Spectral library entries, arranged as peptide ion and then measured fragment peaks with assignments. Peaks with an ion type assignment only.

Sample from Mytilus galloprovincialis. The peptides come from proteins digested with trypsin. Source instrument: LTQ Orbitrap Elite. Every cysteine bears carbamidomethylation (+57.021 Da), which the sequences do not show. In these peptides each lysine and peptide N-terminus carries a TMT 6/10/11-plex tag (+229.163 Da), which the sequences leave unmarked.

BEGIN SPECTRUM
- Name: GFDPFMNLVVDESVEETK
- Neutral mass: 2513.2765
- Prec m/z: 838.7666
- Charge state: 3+
104.053	0.21 = imm(M)
230.172	0.20 = intact tag
477.322	0.20 = y2
549.286	0.47 = b3
606.369	0.38 = y3
646.342	0.30 = b4
735.410	0.26 = y4
793.407	0.51 = b5
921.508	0.33 = y6
924.445	0.35 = b6
1038.491	1.00 = b7
END SPECTRUM
Estimated confidence: 99%